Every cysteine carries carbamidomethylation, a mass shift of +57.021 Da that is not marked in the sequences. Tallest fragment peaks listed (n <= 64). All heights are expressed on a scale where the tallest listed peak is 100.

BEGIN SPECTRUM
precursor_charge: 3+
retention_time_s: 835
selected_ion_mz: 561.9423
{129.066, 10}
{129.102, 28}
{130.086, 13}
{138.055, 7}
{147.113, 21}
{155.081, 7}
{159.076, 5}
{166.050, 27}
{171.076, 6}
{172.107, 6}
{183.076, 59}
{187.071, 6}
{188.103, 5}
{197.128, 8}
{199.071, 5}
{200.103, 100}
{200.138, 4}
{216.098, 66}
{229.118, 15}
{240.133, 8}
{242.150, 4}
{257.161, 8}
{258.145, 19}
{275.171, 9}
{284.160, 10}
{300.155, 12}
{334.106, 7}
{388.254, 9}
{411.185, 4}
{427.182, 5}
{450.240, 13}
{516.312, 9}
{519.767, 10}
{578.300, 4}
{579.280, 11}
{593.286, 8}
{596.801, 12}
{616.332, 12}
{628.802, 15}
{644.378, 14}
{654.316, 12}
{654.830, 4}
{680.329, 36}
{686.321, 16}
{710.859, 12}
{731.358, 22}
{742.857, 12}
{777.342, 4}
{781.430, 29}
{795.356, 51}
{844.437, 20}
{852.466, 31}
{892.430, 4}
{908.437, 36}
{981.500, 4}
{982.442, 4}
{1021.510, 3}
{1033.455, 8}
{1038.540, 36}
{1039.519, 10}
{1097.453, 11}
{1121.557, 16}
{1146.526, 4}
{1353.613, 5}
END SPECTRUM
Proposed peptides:
* AQIDAM(ox)GEAHQQLQK [confident, 99%]
PTMs: oxidation on M6 | Chemical formula: C69H114N22O25S | Theoretical neutral mass: 1682.8046 Da | Mass error: +0.3 ppm | Share of listed intensity explained: 56% | Bond coverage: 13 of 14 | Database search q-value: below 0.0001 | Observed mass: 1682.805 Da | Stretches of unproven order: A1-Q2
Annotation:
147.113	y(1)
275.171	y(2)
388.254	y(3)
516.312	y(4)
644.378	y(5)
781.430	y(6)
852.466	y(7)
981.500	y(8)
1038.540	y(9)
519.767	y(9) 2+
593.286	y(10) 2+
628.802	y(11) 2+
686.321	y(12) 2+
742.857	y(13) 2+
200.103	b(2)
129.102	y(1)-H2O
130.086	y(1)-NH3
257.161	y(2)-H2O
258.145	y(2)-NH3
1021.510	y(9)-NH3
596.801	y(11)-CH4SO 2+
1353.613	y(12)-H2O
654.316	y(12)-CH4SO 2+
710.859	y(13)-CH4SO 2+
183.076	b(2)-NH3
411.185	b(4)-NH3
172.107	a(2)
159.076	internal DA-CO
187.071	internal DA
229.118	internal ID
242.150	internal QI
300.155	internal IDA
334.106	internal DAM(ox)
Likely interfering peptide: TNLDTEGM(ox)VK/2 at m/z 562.27, with b(2) 216.098, y(4) 450.240, y(5) 579.280, y(6) 680.329, y(7) 795.356, y(8) 908.437

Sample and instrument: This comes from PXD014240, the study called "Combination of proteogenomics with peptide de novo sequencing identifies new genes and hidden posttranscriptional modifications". The sample under study is from Sordaria macrospora. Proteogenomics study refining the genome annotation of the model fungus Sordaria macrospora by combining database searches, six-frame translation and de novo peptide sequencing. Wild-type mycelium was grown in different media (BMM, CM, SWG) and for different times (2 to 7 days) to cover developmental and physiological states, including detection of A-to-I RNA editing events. Sample conditions: strain: R19027 (wild type); genotype: wild type; genome: PRJNA391581; material: mycelium; time: 7 days; medium: BMM liquid medium; method: trypsin digestion, pH 8. The peptides result from digestion with trypsin.